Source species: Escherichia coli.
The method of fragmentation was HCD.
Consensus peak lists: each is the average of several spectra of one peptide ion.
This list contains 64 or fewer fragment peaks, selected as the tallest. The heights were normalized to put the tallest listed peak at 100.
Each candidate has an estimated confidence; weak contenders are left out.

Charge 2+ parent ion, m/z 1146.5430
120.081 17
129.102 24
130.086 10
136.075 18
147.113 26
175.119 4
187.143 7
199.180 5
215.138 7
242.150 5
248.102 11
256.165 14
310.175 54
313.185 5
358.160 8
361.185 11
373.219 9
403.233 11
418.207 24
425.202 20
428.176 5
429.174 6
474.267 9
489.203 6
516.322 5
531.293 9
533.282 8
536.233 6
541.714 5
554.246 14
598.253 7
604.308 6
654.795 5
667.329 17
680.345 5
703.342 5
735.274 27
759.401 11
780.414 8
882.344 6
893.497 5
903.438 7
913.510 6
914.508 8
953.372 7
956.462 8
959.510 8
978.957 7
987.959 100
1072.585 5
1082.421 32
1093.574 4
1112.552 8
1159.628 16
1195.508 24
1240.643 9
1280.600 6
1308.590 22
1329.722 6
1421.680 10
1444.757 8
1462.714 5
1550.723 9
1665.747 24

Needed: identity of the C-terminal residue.
Lysine [K].

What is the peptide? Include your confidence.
{"C[+57.0215]RRGFEMDFAELLLEDYK": "secure, 99%"}

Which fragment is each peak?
{"310.175": "y2", "147.113": "y1", "129.102": "y1-H2O", "425.202": "y3", "136.075": "imm Y", "667.329": "y5", "120.081": "imm F", "554.246": "y4", "130.086": "y1-NH3", "1240.643": "y10", "780.414": "y6", "358.160": "internal-LED", "536.233": "y4-H2O", "893.497": "y7", "1093.574": "y9"}